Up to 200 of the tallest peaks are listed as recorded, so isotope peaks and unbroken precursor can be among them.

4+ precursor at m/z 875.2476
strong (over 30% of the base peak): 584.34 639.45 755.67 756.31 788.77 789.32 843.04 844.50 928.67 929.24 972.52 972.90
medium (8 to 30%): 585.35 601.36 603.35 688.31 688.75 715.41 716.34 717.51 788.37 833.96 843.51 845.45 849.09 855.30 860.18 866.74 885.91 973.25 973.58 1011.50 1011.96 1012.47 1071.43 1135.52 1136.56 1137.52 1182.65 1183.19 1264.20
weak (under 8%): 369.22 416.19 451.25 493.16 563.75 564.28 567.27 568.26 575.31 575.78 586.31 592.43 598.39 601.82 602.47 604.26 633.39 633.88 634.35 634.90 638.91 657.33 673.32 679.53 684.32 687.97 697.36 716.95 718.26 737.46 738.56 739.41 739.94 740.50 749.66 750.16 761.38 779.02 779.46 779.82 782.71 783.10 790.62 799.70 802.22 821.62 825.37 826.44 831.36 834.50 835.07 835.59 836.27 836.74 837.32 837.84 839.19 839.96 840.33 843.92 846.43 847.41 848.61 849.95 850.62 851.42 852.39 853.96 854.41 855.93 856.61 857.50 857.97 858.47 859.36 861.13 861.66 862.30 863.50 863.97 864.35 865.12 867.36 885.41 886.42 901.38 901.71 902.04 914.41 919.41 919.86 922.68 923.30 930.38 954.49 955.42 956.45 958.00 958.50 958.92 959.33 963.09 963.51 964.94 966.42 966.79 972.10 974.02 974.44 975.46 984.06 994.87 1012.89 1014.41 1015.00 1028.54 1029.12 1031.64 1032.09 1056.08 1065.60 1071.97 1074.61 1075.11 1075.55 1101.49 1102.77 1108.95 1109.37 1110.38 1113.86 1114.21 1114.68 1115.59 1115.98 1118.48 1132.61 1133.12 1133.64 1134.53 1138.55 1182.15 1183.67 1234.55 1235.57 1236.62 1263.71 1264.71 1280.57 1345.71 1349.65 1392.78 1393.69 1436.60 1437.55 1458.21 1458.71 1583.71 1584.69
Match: [+304.2071]-K[+304.2071]PK[+304.2071]PNPNLLFSDVYQEMPAQLR 99%
Molecular formula: C141[13C]21H260N34[15N]6O42S
Share of listed intensity explained: 35%
Source protein: 2-oxoisovalerate dehydrogenase subunit alpha, mitochondrial (BCKDHA, P12694)
Position in protein: 400-421
Taxon: Homo sapiens
Marked peaks: [(755.67, "b12^3+"), (928.67, "b16^3+"), (972.52, "y8"), (788.77, "b13^3+"), (584.34, "y5"), (843.04, "b14^3+"), (844.50, "y7"), (585.35, "y5 isotope"), (715.41, "y6"), (1135.52, "y9"), (845.45, "y7 isotope"), (1136.56, "y9 isotope"), (1182.65, "b13^2+"), (885.91, "b15^3+"), (1264.20, "b14^2+"), (849.09, "y14^2+"), (1011.50, "y17^2+"), (737.46, "b1"), (1349.65, "y11"), (834.50, "b2")]

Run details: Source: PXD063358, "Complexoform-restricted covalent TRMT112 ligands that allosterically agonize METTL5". The material is from Homo sapiens. Sample conditions: strain: Ramos; material: cells; extract: streptavidin enrichment of probe-labelled proteins (protein-directed ABPP); method: TMT multiplex, MS3, Orbitrap; multiplexed conditions: DMSO or competitors FWG-1A, FWG-1B, FWG-2A, FWG-2B (50 µM, 3 h) followed by alkyne probes FWG-3A, FWG-3B, FWG-4A, FWG-4B (10 µM, 1 h); fraction: 10. The digestion used trypsin. Fragmentation method: CID. Fragment m/z values are accurate only to about 0.5.